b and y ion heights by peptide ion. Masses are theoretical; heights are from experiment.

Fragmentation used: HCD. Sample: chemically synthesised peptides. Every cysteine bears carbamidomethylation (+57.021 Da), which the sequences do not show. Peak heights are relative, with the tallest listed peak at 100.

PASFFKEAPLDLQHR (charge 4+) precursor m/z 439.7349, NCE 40
- 1078.564:4 [y9]
- 949.521:5 [y8]
- 878.484:13 [y7]
- 781.432:27 [y6]
- 668.347:52 [y5]
- 553.320:36 [y4]
- 550.266:5 [b5]
- 475.264:7 [y8²⁺]
- 440.236:100 [y3]
- 404.205:7 [b7²⁺]
- 403.198:9 [b4]
- 312.178:43 [y2]
- 277.164:9 [y4²⁺]
- 256.129:26 [b3]
- 175.119:60 [y1]
- 169.097:48 [b2]
- 156.593:6 [y2²⁺]

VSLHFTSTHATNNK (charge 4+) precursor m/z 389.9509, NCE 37
- 1120.538:6 [y10]
- 973.470:16 [y9]
- 872.422:14 [y8]
- 785.390:8 [y7]
- 729.360:6 [y13²⁺]
- 684.342:38 [y6]
- 629.302:8 [y11²⁺]
- 560.773:10 [y10²⁺]
- 547.283:100 [y5]
- 487.239:17 [y9²⁺]
- 476.246:72 [y4]
- 436.715:12 [y8²⁺]
- 419.871:14 [y11³⁺]
- 393.199:10 [y7²⁺]
- 375.199:38 [y3]
- 342.675:54 [y6²⁺]
- 261.156:52 [y2]
- 188.103:3 [y3²⁺]
- 187.108:11 [b2]
- 147.113:57 [y1]

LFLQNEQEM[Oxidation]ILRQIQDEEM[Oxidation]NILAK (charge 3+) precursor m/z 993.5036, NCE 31
- 1359.676:15 [y22²⁺]
- 1319.651:9 [y11]
- 1303.133:10 [y21²⁺]
- 1262.609:12 [b10]
- 1239.104:30 [y20²⁺]
- 1206.567:15 [y10]
- 1182.083:12 [y19²⁺]
- 1117.561:13 [y18²⁺]
- 1078.509:12 [y9]
- 1053.532:14 [y17²⁺]
- 1008.515:13 [b16²⁺]
- 989.011:12 [y16²⁺]
- 963.482:10 [y8]
- 858.951:25 [y14²⁺]
- 802.409:22 [y13²⁺]
- 766.401:8 [b12²⁺]
- 705.396:8 [y6]
- 374.244:14 [b3]
- 331.234:24 [y3]
- 261.160:100 [b2]
- 218.150:15 [y2]
- 147.113:11 [y1]

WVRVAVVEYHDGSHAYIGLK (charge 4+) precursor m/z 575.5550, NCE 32
- 1060.542:21 [y10]
- 945.515:9 [y9]
- 939.541:40 [b8]
- 818.405:10 [b14²⁺]
- 810.498:25 [b7]
- 794.891:27 [y14²⁺]
- 749.875:31 [b13²⁺]
- 745.357:42 [y13²⁺]
- 711.430:100 [b6]
- 706.359:18 [b12²⁺]
- 680.836:50 [y12²⁺]
- 680.674:5 [b18³⁺]
- 677.849:9 [b11²⁺]
- 664.403:33 [y6]
- 623.973:8 [b16³⁺]
- 612.362:42 [b5]
- 599.304:58 [y11²⁺]
- 593.366:30 [y5]
- 569.618:37 [b15³⁺]
- 545.939:26 [b14³⁺]
- 530.775:19 [y10²⁺]
- 530.263:30 [y14³⁺]
- 497.241:8 [y13³⁺]
- 454.226:24 [y12³⁺]
- 430.302:18 [y4]
- 399.872:20 [y11³⁺]
- 317.218:28 [y3]
- 306.684:7 [b5²⁺]
- 260.197:18 [y2]
- 147.113:59 [y1]

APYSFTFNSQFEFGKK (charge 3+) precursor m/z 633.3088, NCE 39
- 1332.658:11 [y11]
- 1231.611:12 [y10]
- 1084.542:26 [y9]
- 970.499:36 [y8]
- 883.467:14 [y7]
- 814.377:3 [b7]
- 755.409:79 [y6]
- 667.309:15 [b6]
- 666.833:4 [y11²⁺]
- 616.309:3 [y10²⁺]
- 608.340:45 [y5]
- 566.261:7 [b5]
- 479.298:100 [y4]
- 419.193:11 [b4]
- 332.229:54 [y3]
- 332.160:10 [b3]
- 275.208:27 [y2]
- 169.097:65 [b2]
- 147.113:49 [y1]

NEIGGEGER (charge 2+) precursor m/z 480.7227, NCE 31
- 717.353:86 [y7]
- 604.269:100 [y6]
- 547.247:14 [y5]
- 361.183:12 [y3]
- 357.177:11 [b3]
- 244.093:51 [b2]
- 175.119:25 [y1]

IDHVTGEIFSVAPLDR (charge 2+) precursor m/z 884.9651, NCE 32
- 1403.753:20 [y13]
- 1304.684:95 [y12]
- 1269.647:6 [b12]
- 1203.637:43 [y11]
- 1146.615:13 [y10]
- 1017.573:22 [y9]
- 904.489:35 [y8]
- 865.441:11 [b8]
- 770.910:12 [y14²⁺]
- 757.420:17 [y7]
- 752.357:15 [b7]
- 670.388:7 [y6]
- 623.315:6 [b6]
- 571.320:16 [y5]
- 566.293:12 [b5]
- 500.283:26 [y4]
- 465.246:29 [b4]
- 366.177:100 [b3]
- 229.118:14 [b2]
- 175.119:32 [y1]

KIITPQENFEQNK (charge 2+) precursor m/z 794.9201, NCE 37
- 1347.654:18 [y11]
- 1234.570:28 [y10]
- 1133.522:100 [y9]
- 1036.469:14 [y8]
- 908.411:25 [y7]
- 779.368:25 [y6]
- 665.325:24 [y5]
- 567.265:23 [y9²⁺]
- 518.257:21 [y4]
- 456.318:18 [b4]
- 389.214:10 [y3]
- 355.270:23 [b3]
- 261.156:27 [y2]
- 242.186:18 [b2]
- 147.113:14 [y1]

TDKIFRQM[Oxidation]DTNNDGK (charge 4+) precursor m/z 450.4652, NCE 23
- 683.825:35 [b11²⁺]
- 626.803:34 [b10²⁺]
- 576.279:66 [b9²⁺]
- 566.602:24 [y14³⁺]
- 547.247:73 [y5]
- 518.766:29 [b8²⁺]
- 494.233:8 [b12³⁺]
- 458.261:8 [b4]
- 456.219:7 [b11³⁺]
- 433.204:100 [y4]
- 418.205:45 [b10³⁺]
- 384.522:36 [b9³⁺]
- 381.219:6 [b6²⁺]
- 346.180:11 [b8³⁺]
- 319.161:53 [y3]
- 217.106:8 [y4²⁺]
- 217.082:10 [b2]
- 204.134:71 [y2]
- 147.113:25 [y1]

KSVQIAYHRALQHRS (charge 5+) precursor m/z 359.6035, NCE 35
- 711.390:10 [y6]
- 676.371:1 [y11²⁺]
- 640.353:5 [y5]
- 619.829:45 [y10²⁺]
- 584.310:46 [y9²⁺]
- 556.345:1 [b5]
- 527.268:12 [y4]
- 502.778:100 [y8²⁺]
- 451.250:4 [y11³⁺]
- 443.261:11 [b4]
- 434.249:23 [y7²⁺]
- 413.555:21 [y10³⁺]
- 399.210:17 [y3]
- 389.876:22 [y9³⁺]
- 356.198:1 [y6²⁺]
- 335.521:26 [y8³⁺]
- 315.203:14 [b3]
- 262.151:7 [y2]
- 222.134:2 [b4²⁺]
- 216.134:6 [b2]
- 200.109:3 [y3²⁺]
- 106.050:1 [y1]

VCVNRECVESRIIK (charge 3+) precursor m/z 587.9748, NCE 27
- 1146.503:1 [b9]
- 1004.556:1 [y8]
- 918.392:3 [b7]
- 844.525:3 [y7]
- 831.924:71 [y13²⁺]
- 808.406:23 [b13²⁺]
- 758.361:2 [b6]
- 751.909:100 [y12²⁺]
- 745.457:8 [y6]
- 702.375:22 [y11²⁺]
- 645.353:2 [y10²⁺]
- 629.319:1 [b5]
- 616.414:6 [y5]
- 573.755:1 [b9²⁺]
- 502.781:3 [y8²⁺]
- 459.700:5 [b7²⁺]
- 422.766:1 [y7²⁺]
- 379.684:1 [b6²⁺]
- 373.232:2 [y6²⁺]
- 359.175:2 [b3]
- 315.163:1 [b5²⁺]
- 308.711:3 [y5²⁺]
- 260.197:2 [y2]
- 260.106:20 [b2]
- 187.144:3 [y3²⁺]

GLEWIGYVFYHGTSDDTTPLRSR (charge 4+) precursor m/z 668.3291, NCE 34
- 1305.639:3 [y12]
- 1093.037:10 [y19²⁺]
- 1036.495:50 [y18²⁺]
- 1007.984:9 [y17²⁺]
- 945.511:11 [y8]
- 926.453:30 [y16²⁺]
- 876.919:77 [y15²⁺]
- 830.484:21 [y7]
- 803.384:71 [y14²⁺]
- 729.027:23 [y19³⁺]
- 721.853:100 [y13²⁺]
- 691.333:55 [y18³⁺]
- 683.335:2 [b11²⁺]
- 672.325:11 [y17³⁺]
- 653.323:100 [y12²⁺]
- 628.389:9 [y5]
- 624.813:12 [y11²⁺]
- 617.971:25 [y16³⁺]
- 599.319:9 [b5]
- 584.948:29 [y15³⁺]
- 574.289:9 [y10²⁺]
- 535.925:12 [y14³⁺]
- 530.773:3 [y9²⁺]
- 486.235:22 [b4]
- 481.571:35 [y13³⁺]
- 473.259:30 [y8²⁺]
- 418.252:2 [y3]
- 415.746:62 [y7²⁺]
- 314.698:7 [y5²⁺]
- 300.155:37 [b3]
- 262.151:8 [y2]
- 175.119:19 [y1]
- 171.113:70 [b2]

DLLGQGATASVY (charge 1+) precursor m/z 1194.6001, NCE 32
- 1013.526:1 [b11]
- 914.458:4 [b10]
- 827.426:9 [b9]
- 796.384:2 [y8]
- 756.389:19 [b8]
- 655.341:37 [b7]
- 584.304:48 [b6]
- 527.282:40 [b5]
- 399.224:48 [b4]
- 342.202:75 [b3]
- 281.150:8 [y2]
- 229.118:100 [b2]
- 182.081:6 [y1]